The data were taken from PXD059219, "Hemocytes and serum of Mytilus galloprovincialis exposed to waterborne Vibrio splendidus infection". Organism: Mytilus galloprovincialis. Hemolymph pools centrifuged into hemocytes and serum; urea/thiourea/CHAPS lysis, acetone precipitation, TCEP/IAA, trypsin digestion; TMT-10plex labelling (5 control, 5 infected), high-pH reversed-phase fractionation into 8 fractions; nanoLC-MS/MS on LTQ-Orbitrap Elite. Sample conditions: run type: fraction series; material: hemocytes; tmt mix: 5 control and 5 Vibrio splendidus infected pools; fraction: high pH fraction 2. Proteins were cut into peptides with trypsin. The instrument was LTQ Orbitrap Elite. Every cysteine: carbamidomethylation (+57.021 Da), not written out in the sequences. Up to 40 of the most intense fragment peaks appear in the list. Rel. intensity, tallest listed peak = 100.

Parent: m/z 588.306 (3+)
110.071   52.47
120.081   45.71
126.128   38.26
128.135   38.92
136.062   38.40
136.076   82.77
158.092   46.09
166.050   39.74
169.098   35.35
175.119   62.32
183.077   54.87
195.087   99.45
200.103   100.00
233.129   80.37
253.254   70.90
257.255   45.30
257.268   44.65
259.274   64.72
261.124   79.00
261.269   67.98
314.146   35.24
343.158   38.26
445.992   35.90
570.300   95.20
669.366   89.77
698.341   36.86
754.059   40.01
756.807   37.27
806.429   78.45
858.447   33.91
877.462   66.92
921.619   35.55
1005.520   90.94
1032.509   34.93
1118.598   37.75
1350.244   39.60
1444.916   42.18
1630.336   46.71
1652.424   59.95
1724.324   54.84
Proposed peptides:
1. AQNAPYLQAHVGPSGPR, probability 99%
Mods: none; Theoretical neutral mass: 1761.8911 Da; Matched intensity: 49%; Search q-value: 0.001; Species: Mytilus galloprovincialis
Peaks accounted for: imm(H) 110.071, imm(Y) 136.076, y1-NH3 158.092, internal-AP 169.098, y1 175.119, b2-NH3 183.077, b2 200.103, internal-PY-CO 233.129, internal-PY 261.124, b3 314.146, y6 570.300, y7 669.366, y8 806.429, y9 877.462, y10 1005.520, y11 1118.598